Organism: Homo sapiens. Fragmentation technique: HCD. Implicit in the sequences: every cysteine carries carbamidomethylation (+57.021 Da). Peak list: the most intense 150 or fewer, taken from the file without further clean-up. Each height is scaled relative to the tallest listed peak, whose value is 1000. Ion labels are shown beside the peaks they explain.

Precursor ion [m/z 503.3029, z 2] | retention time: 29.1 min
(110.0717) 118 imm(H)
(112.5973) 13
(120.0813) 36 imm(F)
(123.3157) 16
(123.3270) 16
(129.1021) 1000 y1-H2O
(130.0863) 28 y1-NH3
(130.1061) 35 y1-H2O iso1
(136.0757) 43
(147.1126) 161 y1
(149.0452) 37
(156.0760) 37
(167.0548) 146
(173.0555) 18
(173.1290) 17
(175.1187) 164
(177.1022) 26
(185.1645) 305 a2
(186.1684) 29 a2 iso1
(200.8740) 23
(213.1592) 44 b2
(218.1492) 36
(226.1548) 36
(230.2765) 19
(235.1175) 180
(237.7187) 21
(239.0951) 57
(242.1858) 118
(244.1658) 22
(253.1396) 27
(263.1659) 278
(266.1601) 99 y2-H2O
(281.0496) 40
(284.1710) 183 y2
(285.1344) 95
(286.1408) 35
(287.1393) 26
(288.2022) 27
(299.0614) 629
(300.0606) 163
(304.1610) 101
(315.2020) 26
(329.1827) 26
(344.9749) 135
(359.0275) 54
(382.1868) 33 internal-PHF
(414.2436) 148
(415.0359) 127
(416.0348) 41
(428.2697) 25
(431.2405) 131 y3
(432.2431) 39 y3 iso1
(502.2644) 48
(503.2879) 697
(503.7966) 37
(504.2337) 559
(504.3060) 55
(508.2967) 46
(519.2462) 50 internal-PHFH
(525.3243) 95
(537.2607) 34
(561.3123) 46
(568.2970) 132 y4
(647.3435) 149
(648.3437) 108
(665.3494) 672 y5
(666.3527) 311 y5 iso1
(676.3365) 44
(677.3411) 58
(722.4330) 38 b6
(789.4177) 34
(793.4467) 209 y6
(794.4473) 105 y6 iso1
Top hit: VLKPHFHK, secure, 99%
Modified residues: none
Chemical formula: C49H76N14O9
Theoretical neutral mass: 1004.5920 Da
Mass error: -0.7 ppm
Bond coverage: 6 of 7
Protein: Large ribosomal subunit protein eL13 (RPL13, P26373)
Location: 9-16
Neutral mass: 1004.591 Da
Residues whose order the peaks leave open: V1-L2